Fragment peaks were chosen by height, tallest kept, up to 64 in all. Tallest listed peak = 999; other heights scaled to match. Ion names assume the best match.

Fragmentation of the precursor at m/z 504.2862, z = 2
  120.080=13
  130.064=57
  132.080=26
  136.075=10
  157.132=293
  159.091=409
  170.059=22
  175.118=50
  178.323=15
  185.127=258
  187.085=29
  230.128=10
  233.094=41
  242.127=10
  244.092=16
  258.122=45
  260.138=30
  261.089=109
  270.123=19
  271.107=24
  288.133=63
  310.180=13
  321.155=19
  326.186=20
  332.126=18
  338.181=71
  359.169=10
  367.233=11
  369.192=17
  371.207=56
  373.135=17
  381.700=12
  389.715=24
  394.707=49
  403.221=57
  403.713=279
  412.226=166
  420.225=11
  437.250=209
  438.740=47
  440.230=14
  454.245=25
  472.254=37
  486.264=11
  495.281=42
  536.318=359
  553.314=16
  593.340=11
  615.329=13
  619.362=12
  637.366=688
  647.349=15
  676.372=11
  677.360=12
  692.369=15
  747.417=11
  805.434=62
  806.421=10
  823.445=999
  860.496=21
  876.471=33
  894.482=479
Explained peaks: {"175.118": "y1 +R", "338.181": "y2 +Y", "437.250": "y3 +V", "536.318": "y4 +V", "637.366": "y5 +T", "823.445": "y6 +W", "412.226": "y6 2+", "894.482": "y7 +A", "185.127": "b2 +IA", "371.207": "b3 +W", "472.254": "b4 +T", "321.155": "y2-NH3", "420.225": "y3-NH3", "310.180": "y5-H2O 2+", "805.434": "y6-H2O", "806.421": "y6-NH3", "403.221": "y6-H2O 2+", "403.713": "y6-NH3 2+", "876.471": "y7-H2O", "438.740": "y7-H2O 2+", "454.245": "b4-H2O", "553.314": "b5-H2O", "157.132": "a2", "495.281": "precursor-H2O 2+", "230.128": "int AW-CO", "258.122": "int AW", "260.138": "int WT-CO", "270.123": "int WT-H2O", "288.133": "int WT", "359.169": "int AWT", "136.075": "Imm-Y", "159.091": "Imm-W"}
Suggested sequence: IAWTVVYR
Est. probability: 99%
Modifications: none
Elemental formula: C49H74N12O11
Error: -2.1 ppm
Bonds covered: 7 of 7
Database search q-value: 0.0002
Observed mass: 1006.558 Da

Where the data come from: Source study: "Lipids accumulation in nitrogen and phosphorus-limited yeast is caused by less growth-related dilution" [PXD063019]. Organisms in this study: Yarrowia lipolytica and Rhodotorula toruloides. Sample details: strain: IFO0880; material: cells; method: label-free data-dependent acquisition, Orbitrap Fusion Lumos. Peptides were produced with trypsin as the protease. Acquired with HCD fragmentation.